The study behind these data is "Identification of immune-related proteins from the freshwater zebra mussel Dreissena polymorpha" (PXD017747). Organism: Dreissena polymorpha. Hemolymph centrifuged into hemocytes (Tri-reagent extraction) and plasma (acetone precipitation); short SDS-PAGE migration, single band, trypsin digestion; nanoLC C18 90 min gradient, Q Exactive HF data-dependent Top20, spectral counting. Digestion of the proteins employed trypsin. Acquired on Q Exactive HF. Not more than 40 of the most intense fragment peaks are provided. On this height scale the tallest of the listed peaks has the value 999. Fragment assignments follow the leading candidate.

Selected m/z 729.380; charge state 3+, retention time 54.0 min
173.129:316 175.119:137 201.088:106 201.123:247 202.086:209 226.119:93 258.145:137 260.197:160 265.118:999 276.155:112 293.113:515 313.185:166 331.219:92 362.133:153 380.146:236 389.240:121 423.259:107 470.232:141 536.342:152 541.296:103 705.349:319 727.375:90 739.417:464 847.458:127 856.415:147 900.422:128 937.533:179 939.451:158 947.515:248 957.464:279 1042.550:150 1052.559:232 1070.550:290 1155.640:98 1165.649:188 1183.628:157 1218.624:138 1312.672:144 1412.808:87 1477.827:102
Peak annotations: 260.197 [y2+], 423.259 [y3+], 536.342 [y4+], 937.533 [y8+], 1052.559 [y9+], 1165.649 [y10+], 1477.827 [y13+], 739.417 [y13++], 847.458 [y15++], 947.515 [y17++], 293.113 [b2+], 380.146 [b3+], 362.133 [b3-H2O+], 265.118 [a2+], 173.129 [internal-SL-CO], 201.123 [internal-SL], 313.185 [internal-PSK], 541.296 [internal-PSKLD]
Plausible peptides:
1. YESLTDPSKLDTGKDLYIK - firm, 99%
Modified residues: none | Molecular formula: C98H156N22O34 | Monoisotopic mass: 2185.1154 Da | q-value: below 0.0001 | Neutral mass: 2185.118 Da
Looks chimeric with: RAALDEAETILEK, charge 2, m/z 729.89; its peaks: 276.155 [y2+], 389.240 [y3+], 727.375 [b7+], 856.415 [b8+], 957.464 [b9+], 1070.550 [b10+], 1183.628 [b11+], 1312.672 [b12+]